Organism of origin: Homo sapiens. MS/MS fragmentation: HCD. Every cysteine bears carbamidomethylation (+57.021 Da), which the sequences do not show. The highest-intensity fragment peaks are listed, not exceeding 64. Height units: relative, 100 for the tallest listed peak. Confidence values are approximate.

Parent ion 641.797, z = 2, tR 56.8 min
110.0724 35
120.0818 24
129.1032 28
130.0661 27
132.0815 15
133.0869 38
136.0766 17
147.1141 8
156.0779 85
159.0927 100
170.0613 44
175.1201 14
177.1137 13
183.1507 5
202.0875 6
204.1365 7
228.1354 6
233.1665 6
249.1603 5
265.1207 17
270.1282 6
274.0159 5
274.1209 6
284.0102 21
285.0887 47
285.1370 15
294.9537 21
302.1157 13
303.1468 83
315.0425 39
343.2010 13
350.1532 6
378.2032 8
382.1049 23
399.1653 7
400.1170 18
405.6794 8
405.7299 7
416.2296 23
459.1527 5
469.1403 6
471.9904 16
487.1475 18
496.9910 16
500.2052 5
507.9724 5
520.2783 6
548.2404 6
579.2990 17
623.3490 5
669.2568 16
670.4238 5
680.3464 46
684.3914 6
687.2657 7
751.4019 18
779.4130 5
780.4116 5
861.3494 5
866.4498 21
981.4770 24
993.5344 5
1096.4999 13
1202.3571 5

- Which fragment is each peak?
  y1	156.0779
y2	303.1468
y3	416.2296
y4	579.2990
y5	680.3464
y6	779.4130
y7	866.4498
y8	981.4770
y9	1096.4999
b2	302.1157
y2-H2O	285.1370
a2	274.1209
int TY	265.1207
int TYI	378.2032
Imm-H	110.0724
Imm-F	120.0818
Imm-Y	136.0766
Imm-W	159.0927
y6 iso1	780.4116

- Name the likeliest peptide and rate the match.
  WDDSVTYIFH
How sure: 0.99